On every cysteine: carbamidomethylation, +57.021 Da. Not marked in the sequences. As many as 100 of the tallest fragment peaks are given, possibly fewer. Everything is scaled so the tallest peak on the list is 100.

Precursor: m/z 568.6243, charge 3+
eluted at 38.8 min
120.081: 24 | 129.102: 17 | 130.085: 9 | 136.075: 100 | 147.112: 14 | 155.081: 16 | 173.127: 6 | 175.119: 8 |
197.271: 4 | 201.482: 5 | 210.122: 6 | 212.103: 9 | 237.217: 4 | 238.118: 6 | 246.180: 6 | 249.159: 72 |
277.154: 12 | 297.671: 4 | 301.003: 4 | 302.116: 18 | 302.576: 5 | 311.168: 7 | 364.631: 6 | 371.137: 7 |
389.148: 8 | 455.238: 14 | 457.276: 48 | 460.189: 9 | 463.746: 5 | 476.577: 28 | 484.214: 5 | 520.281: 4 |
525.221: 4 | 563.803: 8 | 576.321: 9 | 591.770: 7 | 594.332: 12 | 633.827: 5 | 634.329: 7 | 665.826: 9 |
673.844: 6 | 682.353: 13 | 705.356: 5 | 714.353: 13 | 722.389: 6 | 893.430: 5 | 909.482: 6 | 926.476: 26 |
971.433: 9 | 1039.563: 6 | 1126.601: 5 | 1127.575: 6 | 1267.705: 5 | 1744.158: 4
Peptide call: YLPGM[Oxidation]SIGFQHPNVK [very strong]
Elemental formula: C78H118N20O21S; Calculated monoisotopic mass: 1702.8501 Da; Explained intensity: 80%; Source protein: PABS domain-containing protein (ASPBRDRAFT_194500, A0A1L9UP84); Taxon: Aspergillus brasiliensis; Residues the ladder does not order: Y1-L2, G4-M5, G8-F9, P12-N13
Annotation: 120.081 -> imm(F), 129.102 -> y1-18, 130.085 -> y1-17, 136.075 -> imm(Y), 147.112 -> y1, 155.081 -> internal-PG, 212.103 -> internal-PN, 246.180 -> y2, 249.159 -> a2, 277.154 -> b2, 297.671 -> y5^2+, 302.116 -> internal-PGM[Oxidation], 311.168 -> internal-PNV, 389.148 -> internal-PGM[Oxidation]S, 455.238 -> y8-17^2+, 457.276 -> y4, 463.746 -> y8^2+, 476.577 -> y13^3+, 520.281 -> y9^2+, 563.803 -> y10^2+, 594.332 -> y5, 633.827 -> y12-64^2+, 634.329 -> y12-64^2+ M+1, 665.826 -> y12^2+, 682.353 -> y13-64^2+, 705.356 -> y6-17, 714.353 -> y13^2+, 722.389 -> y6, 926.476 -> y8, 1039.563 -> y9, 1126.601 -> y10

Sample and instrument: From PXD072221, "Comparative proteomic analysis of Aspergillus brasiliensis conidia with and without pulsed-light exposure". The analysed material came from Aspergillus brasiliensis CBS 101740. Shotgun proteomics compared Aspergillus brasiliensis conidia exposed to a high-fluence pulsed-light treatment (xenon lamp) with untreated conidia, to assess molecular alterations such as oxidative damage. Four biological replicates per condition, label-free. Experimental condition: strain: CBS 101740; material: conidia; treatment: pulsed light; dose: 1.24 J/cm2. Proteins were digested with trypsin. The instrument was Q Exactive HF.